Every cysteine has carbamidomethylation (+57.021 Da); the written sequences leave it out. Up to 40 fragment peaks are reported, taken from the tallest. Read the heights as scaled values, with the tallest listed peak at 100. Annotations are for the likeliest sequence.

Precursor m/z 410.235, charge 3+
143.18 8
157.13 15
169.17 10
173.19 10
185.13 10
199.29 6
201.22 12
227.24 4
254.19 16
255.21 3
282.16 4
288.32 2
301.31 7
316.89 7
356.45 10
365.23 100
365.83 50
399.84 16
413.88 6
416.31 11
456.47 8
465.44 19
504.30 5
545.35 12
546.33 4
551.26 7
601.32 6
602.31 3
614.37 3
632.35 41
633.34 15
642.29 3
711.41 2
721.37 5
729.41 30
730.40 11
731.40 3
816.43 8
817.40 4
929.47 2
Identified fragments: b3-18 282.16, y5^2+ 316.89, y6^2+ 365.23, y7-18^2+ 399.84, y3 416.31, y8^2+ 465.44, y4 545.35, y4 isotope 546.33, y5-18 614.37, y5 632.35, y5 isotope 633.34, y6-18 711.41, y6 729.41, y6 isotope 730.40, y7 816.43, y7 isotope 817.40, y8 929.47
Putative peptide: EGILSPSELRK
Certainty: secure
Could also be: n/a
Mods: none | Elemental formula: C53H93N15O18 | Calculated monoisotopic mass: 1227.6823 Da | Bond coverage: 6 of 10 | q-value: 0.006 | Protein: Rho guanine nucleotide exchange factor 12 (Arhgef12, Q8R4H2) | Precursor neutral mass: 1227.683 Da

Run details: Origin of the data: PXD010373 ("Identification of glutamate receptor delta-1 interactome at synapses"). The sample was sourced from Mus musculus. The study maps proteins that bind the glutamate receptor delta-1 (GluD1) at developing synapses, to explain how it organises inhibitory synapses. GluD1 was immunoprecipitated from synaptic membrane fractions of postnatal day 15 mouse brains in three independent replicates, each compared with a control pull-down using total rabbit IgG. Conditions of this sample: strain: Swiss; material: brain synaptic membrane fraction; time: postnatal day 15; extract: immunoprecipitation, on-bead tryptic digest. The digesting enzyme was trypsin. Spectra were acquired by HCD fragmentation; the instrument was Orbitrap Fusion Lumos. Expect fragment mass errors of up to 0.5 m/z.